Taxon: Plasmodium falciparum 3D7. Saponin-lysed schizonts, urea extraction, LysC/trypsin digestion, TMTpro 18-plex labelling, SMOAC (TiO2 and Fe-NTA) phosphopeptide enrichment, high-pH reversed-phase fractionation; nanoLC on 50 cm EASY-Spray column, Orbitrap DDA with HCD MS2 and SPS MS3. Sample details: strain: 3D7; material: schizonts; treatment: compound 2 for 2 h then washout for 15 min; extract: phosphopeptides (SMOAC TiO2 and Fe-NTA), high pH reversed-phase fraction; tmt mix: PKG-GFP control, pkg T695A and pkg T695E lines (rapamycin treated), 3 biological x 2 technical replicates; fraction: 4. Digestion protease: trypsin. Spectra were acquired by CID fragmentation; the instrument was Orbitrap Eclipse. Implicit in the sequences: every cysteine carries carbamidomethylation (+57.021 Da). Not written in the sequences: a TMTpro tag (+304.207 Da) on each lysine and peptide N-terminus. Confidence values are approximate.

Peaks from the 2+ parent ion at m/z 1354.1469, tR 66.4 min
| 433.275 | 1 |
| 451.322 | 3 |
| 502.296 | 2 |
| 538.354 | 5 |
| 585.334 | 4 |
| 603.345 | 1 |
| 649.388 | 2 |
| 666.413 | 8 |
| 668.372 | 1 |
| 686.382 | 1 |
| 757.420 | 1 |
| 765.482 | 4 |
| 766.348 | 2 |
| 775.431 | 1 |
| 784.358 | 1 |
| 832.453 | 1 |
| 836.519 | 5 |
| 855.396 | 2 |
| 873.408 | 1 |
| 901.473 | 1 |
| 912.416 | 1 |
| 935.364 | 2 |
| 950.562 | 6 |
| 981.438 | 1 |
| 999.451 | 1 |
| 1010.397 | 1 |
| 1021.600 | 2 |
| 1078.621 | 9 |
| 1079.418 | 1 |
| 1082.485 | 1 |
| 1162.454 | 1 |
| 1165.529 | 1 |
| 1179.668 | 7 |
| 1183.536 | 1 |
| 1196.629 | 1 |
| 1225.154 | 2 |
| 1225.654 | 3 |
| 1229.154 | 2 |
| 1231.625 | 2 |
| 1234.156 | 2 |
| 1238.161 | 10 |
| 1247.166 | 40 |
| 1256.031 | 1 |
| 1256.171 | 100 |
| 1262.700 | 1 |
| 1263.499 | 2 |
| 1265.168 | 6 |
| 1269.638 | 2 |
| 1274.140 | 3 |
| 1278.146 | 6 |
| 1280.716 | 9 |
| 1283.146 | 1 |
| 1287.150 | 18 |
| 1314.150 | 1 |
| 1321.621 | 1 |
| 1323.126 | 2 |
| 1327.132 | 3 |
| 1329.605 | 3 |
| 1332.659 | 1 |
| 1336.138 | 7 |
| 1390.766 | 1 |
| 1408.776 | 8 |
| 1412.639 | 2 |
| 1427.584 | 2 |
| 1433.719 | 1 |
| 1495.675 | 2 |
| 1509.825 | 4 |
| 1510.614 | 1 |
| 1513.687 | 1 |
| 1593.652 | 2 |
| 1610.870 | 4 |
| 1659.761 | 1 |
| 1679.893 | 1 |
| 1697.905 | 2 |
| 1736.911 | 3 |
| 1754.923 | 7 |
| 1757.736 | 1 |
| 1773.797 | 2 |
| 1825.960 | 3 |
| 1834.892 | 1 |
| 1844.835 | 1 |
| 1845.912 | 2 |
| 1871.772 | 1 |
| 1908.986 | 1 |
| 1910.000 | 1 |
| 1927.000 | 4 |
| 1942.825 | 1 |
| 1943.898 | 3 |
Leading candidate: GAS(ph)TT(ph)AGSTTGATTGANAVQSK
Estimated confidence: 55%
Close rivals: GAS(ph)T(ph)TAGSTTGATTGANAVQSK - 20%; GAS(ph)TTAGS(ph)TTGATTGANAVQSK - 10%; GAST(ph)T(ph)AGSTTGATTGANAVQSK - 10%
The peaks do not settle the modification site.
Protein match: Knob-associated histidine-rich protein (PF3D7_0202000, Q9TY99)
Position in protein: 596-617
Organism: Plasmodium falciparum
Marked peaks, taking the likeliest candidate: 433.28 -> b(2), 451.32 -> y(1), 502.30 -> b(3)-H3PO4, 538.35 -> y(2), 603.35 -> b(4)-H3PO4, 649.39 -> y(3)-NH3, 666.41 -> y(3), 765.48 -> y(4), 784.36 -> b(5)-H3PO4, 836.52 -> y(5), 855.40 -> b(6)-H3PO4, 912.42 -> b(7)-H3PO4, 935.36 -> b(6)-H2O, 950.56 -> y(6), 999.45 -> b(8)-H3PO4, 1010.40 -> b(7), 1021.60 -> y(7), 1078.62 -> y(8), 1079.42 -> b(8)-H2O, 1179.67 -> y(9), 1262.70 -> y(10)-H2O, 1280.72 -> y(10), 1329.61 -> b(12)-H3PO4, 1390.77 -> y(12)-H2O, 1408.78 -> y(12), 1427.58 -> b(12), 1509.83 -> y(13), 1510.61 -> b(13)-H2O, 1610.87 -> y(14), 1659.76 -> b(16)-H3PO4, 1679.89 -> y(15)-H2O, 1697.91 -> y(15), 1736.91 -> y(16)-H2O, 1754.92 -> y(16), 1757.74 -> b(16), 1773.80 -> b(17)-H3PO4, 1825.96 -> y(17), 1844.84 -> b(18)-H3PO4, 1871.77 -> b(17), 1908.99 -> y(18)-H3PO4, 1910.00 -> y(18)-H3PO4 isotope, 1942.83 -> b(18), 1943.90 -> b(19)-H3PO4